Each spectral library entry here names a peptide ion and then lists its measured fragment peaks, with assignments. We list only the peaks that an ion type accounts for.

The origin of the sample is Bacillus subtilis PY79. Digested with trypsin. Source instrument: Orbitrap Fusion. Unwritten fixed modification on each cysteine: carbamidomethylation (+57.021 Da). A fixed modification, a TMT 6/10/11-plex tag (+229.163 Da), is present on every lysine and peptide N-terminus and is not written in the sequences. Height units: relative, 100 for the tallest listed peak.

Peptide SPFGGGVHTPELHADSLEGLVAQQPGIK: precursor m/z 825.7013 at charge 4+
110.072 22 Imm-H
230.171 44 tag ion
317.203 8 b1
376.277 44 y1
489.362 11 y2
546.383 20 y3
643.436 100 y4
732.392 13 b6
754.471 11 y5-17
803.466 12 a7
831.459 22 b7
968.517 26 b8
1041.569 8 a9
1069.564 32 b9
1295.661 10 b11
1408.747 13 b12
1517.809 9 a13
1545.806 16 b13
1616.844 12 b14
1731.871 29 b15
1800.891 26 b16-18
1818.903 22 b16
1913.971 8 b17-18
1914.974 11 b17-18 iso1
2061.022 20 b18
2118.053 36 b19
Conf.: 99%

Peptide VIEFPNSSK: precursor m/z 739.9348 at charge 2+
230.170 99 tag ion
243.134 5 int(IE)
301.244 44 a1
329.239 66 b1
376.276 19 y1
414.328 6 a2
442.323 36 b2
463.309 16 y2
543.371 16 a3
550.341 20 y3
571.366 84 b3
664.384 10 y4
690.440 18 a4
718.435 34 b4
744.411 5 y5-17
761.437 100 y5
908.506 35 y6
929.531 5 b6
1019.535 5 y7-18
1037.548 20 y7
1150.633 21 y8
1478.865 64 p
Conf.: 99%